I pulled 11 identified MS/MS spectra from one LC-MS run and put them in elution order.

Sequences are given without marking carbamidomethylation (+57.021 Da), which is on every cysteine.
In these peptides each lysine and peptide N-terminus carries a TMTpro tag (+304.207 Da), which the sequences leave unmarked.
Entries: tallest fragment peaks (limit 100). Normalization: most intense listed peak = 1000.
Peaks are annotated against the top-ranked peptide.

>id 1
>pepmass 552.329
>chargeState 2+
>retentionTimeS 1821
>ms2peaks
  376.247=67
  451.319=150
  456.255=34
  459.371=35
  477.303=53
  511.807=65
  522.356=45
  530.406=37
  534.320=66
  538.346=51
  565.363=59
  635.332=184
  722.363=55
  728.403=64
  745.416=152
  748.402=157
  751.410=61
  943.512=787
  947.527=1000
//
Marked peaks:
mz,ion
728.403,y7
376.247,b1 +A
477.303,b2 +T
534.320,b3 +G
745.416,b5 +PN
456.255,y4-NH3
Best hit: ATGPNLAR (90%)
Elemental formula: C41[13C]7H83N13[15N]2O14
Share of listed intensity explained: 14%
Protein: Proline-serine-threonine phosphatase-interacting protein 2 (PSTPIP2, Q9H939)
Taxon: Homo sapiens
Measured neutral mass: 1102.643 Da
Order not fixed by the main ion series: P4-N5, L6-R8

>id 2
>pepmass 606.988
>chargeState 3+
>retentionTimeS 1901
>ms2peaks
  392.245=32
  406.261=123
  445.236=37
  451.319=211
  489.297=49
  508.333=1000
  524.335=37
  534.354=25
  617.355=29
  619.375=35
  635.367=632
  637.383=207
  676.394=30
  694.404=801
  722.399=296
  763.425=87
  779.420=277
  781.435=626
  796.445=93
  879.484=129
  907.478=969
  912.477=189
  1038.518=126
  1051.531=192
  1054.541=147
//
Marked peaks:
mz,ion
451.319,y1 +K
637.383,y3 +EG
694.404,y4 +G
781.435,y5 +S
912.477,y6 +M
406.261,b1 +T
635.367,b3 +TQ
722.399,b4 +S
779.420,b5 +G
907.478,b6 +Q
1038.518,b7 +M
619.375,y3-H2O
676.394,y4-H2O
763.425,y5-H2O
489.297,b2-H2O
617.355,b3-H2O
879.484,a6
Best hit: TTQSGQMSGEGK (99%)
Elemental formula: C62[13C]14H129N17[15N]4O27S
Share of listed intensity explained: 76%
Protein: Cleavage and polyadenylation specificity factor subunit 6 (CPSF6, Q16630)
Taxon: Homo sapiens
Measured neutral mass: 1817.942 Da
Order not fixed by the main ion series: T2-Q3, E10-G11

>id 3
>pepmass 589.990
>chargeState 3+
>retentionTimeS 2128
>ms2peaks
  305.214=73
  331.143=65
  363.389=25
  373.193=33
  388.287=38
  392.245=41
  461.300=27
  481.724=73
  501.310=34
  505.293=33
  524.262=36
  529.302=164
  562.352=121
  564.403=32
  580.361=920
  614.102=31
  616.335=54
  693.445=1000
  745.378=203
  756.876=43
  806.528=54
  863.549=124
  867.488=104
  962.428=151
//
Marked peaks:
mz,ion
580.361,y2 +EK
693.445,y3 +I
806.528,y4 +I
863.549,y5 +G
392.245,b1 +S
529.302,b2 +H
616.335,b3 +S
745.378,b4 +E
373.193,b4 2+
962.428,b6 +CG
562.352,y2-H2O
501.310,a2
331.143,int(CGI)
305.214,whole tag
Best hit: SHSECGIIEK (99%)
Elemental formula: C63[13C]14H128N16[15N]4O24S
Share of listed intensity explained: 87%
Protein: Probable ATP-dependent RNA helicase DDX20 (DDX20, Q9UHI6)
Taxon: Homo sapiens
Measured neutral mass: 1766.948 Da
Order not fixed by the main ion series: E9-K10

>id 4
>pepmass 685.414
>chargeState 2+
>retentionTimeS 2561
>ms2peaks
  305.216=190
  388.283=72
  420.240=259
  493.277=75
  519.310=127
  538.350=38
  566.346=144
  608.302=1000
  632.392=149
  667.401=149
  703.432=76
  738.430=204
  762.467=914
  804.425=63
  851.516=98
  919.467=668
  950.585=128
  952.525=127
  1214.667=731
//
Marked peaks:
mz,ion
566.346,y2 +DK
667.401,y3 +T
738.430,y4 +A
851.516,y5 +I
950.585,y6 +V
420.240,b1 +D
519.310,b2 +V
632.392,b3 +I
703.432,b4 +A
305.216,whole tag
Best hit: DVIATDK (99%)
Elemental formula: C48[13C]14H106N10[15N]4O19
Share of listed intensity explained: 29%
Protein: Malate dehydrogenase, cytoplasmic (MDH1, P40925)
Taxon: Homo sapiens
Measured neutral mass: 1368.813 Da
Order not fixed by the main ion series: D6-K7

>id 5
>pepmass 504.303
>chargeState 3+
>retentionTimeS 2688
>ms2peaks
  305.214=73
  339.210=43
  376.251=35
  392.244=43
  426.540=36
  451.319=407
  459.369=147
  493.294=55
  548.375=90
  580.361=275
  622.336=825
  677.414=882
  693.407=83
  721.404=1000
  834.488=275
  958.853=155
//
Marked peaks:
mz,ion
451.319,y1 +K
580.361,y2 +E
677.414,y3 +P
339.210,y3 2+
392.244,b1 +S
493.294,b2 +T
622.336,b3 +E
721.404,b4 +V
834.488,b5 +L
693.407,a4
305.214,whole tag
Best hit: STEVLPEK (99%)
Elemental formula: C55[13C]14H117N11[15N]4O21
Share of listed intensity explained: 90%
Protein: Utrophin (UTRN, P46939)
Taxon: Homo sapiens
Measured neutral mass: 1509.887 Da
Order not fixed by the main ion series: none

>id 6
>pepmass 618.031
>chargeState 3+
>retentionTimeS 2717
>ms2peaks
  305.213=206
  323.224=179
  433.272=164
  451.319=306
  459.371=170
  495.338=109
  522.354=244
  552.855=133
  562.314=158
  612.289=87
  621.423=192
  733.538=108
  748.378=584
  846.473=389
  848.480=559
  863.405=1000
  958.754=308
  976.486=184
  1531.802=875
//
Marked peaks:
mz,ion
451.319,y1 +K
522.354,y2 +A
621.423,y3 +V
495.338,y6 2+ +IVR
552.855,y7 2+ +D
433.272,b1 +Q
562.314,b2 +E
748.378,b4 +AD
863.405,b5 +D
976.486,b6 +I
305.213,whole tag
Best hit: QEADDIVRVAK (99%)
Elemental formula: C68[13C]14H140N18[15N]4O25
Share of listed intensity explained: 55%
Protein: Laminin subunit gamma-1 (LAMC1, P11047)
Taxon: Homo sapiens
Measured neutral mass: 1851.071 Da
Order not fixed by the main ion series: A3-D4, V7-R8

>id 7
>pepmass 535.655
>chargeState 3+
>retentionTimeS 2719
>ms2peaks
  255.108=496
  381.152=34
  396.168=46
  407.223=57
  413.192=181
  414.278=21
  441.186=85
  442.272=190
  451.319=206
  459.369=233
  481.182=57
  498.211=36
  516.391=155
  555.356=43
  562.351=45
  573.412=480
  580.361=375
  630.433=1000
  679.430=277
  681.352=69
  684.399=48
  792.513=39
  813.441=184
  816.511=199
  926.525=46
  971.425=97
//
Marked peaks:
mz,ion
451.319,y1 +K
580.361,y2 +E
679.430,y3 +V
792.513,y4 +I
442.272,b1 +H
555.356,b2 +L
684.399,b3 +E
813.441,b4 +E
407.223,b4 2+
926.525,b5 +I
562.351,y2-H2O
414.278,a1
Best hit: HLEEIVEK (99%)
Elemental formula: C60[13C]14H123N13[15N]4O21
Share of listed intensity explained: 33%
Protein: Ribosome-binding protein 1 (RRBP1, Q9P2E9)
Taxon: Homo sapiens
Measured neutral mass: 1603.943 Da
Order not fixed by the main ion series: none

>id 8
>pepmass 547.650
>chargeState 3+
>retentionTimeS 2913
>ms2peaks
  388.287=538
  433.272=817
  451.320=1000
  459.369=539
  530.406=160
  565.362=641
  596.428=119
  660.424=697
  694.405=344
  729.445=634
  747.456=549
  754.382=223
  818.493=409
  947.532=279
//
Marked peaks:
mz,ion
451.320,y1 +K
565.362,y2 +N
694.405,y3 +E
660.424,b3 +ELL
747.456,b4 +S
818.493,b5 +A
947.532,b6 +E
729.445,b4-H2O
Best hit: ELLSAEENK (99%)
Elemental formula: C59[13C]14H123N13[15N]4O24
Share of listed intensity explained: 66%
Protein: SAFB-like transcription modulator (SLTM, Q9NWH9)
Taxon: Homo sapiens
Measured neutral mass: 1639.928 Da
Order not fixed by the main ion series: E1-L3

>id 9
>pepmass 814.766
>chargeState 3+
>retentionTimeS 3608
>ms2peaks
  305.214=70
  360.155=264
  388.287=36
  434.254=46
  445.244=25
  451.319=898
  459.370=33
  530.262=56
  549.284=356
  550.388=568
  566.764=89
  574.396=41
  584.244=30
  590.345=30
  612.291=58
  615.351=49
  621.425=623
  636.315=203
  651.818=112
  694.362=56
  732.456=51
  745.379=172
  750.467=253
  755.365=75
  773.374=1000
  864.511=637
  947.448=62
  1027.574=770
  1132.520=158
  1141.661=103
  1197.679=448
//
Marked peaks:
mz,ion
451.319,y1 +K
550.388,y2 +V
621.425,y3 +A
750.467,y4 +E
864.511,y5 +N
1027.574,y6 +Y
1197.679,y8 +GL
434.254,b1 +E
549.284,b2 +D
636.315,b3 +S
773.374,b4 +H
1132.520,b7 +PFD
566.764,b7 2+
651.818,b9 2+ +LG
732.456,y4-H2O
755.365,b4-H2O
745.379,a4
360.155,int(PFD)
530.262,int(PFDLG)
305.214,whole tag
Best hit: EDSHPFDLGLYNEAVK (99%)
Elemental formula: C98[13C]14H170N22[15N]4O34
Share of listed intensity explained: 93%
Protein: Replication protein A 14 kDa subunit (RPA3, P35244)
Taxon: Homo sapiens
Measured neutral mass: 2441.276 Da
Order not fixed by the main ion series: P5-D7

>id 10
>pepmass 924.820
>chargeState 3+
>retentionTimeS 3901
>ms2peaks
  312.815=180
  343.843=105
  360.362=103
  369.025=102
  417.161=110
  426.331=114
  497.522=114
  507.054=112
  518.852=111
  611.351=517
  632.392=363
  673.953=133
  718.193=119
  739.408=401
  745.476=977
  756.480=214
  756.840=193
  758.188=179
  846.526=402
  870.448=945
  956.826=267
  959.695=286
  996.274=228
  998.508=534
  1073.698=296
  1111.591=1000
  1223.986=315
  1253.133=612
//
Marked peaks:
mz,ion
611.351,y2 +CK
739.408,y3 +Q
870.448,y4 +M
998.508,y5 +Q
1111.591,y6 +L
632.392,b3 +VEV
745.476,b4 +I
846.526,b5 +T
417.161,int(TGEE)
Best hit: VEVITGEEAESNVLQMQCK (90%)
Elemental formula: C105[13C]14H200N26[15N]4O40S2
Share of listed intensity explained: 58%
Protein: Ran-binding protein 3 (RANBP3, Q9H6Z4)
Taxon: Homo sapiens
Measured neutral mass: 2771.438 Da
Order not fixed by the main ion series: V1-V3, G6-V13, C18-K19

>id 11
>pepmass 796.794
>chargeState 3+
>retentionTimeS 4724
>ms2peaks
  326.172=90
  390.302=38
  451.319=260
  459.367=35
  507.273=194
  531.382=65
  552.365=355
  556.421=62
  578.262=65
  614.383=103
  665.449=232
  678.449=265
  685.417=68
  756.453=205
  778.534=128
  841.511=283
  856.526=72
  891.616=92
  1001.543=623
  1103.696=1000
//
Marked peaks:
mz,ion
451.319,y1 +K
552.365,y2 +T
665.449,y3 +L
778.534,y4 +L
891.616,y5 +L
1103.696,y7 +PD
531.382,b2 +IL
678.449,b3 +F
841.511,b4 +Y
1001.543,b5 +C
390.302,a1
326.172,int(PDL)
Best hit: ILFYCHFPDLLLTK (99%)
Elemental formula: C103[13C]14H180N20[15N]4O26S
Share of listed intensity explained: 81%
Protein: Alpha-1,3/1,6-mannosyltransferase ALG2 (ALG2, Q9H553)
Taxon: Homo sapiens
Measured neutral mass: 2387.360 Da
Order not fixed by the main ion series: I1-L2, H6-F7, P8-D9

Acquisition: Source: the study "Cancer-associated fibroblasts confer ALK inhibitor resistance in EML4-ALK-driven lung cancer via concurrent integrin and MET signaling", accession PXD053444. Material from Homo sapiens was analysed. Urea lysis, reduction/alkylation, Lys-C digestion, TMTpro 16-plex labelling, pooling, high-pH reversed-phase fractionation into 24 concatenated fractions; nanoLC C18 120-min gradient, Q Exactive HF-X, top-20 DDA. Sample details: run type: fraction series; extract: whole proteome (no phospho-enrichment); tmt channels: vehicle (DMSO) or ALK inhibitor (AL1), monoculture or coculture with fibroblasts, 4 replicates each; fraction: 11.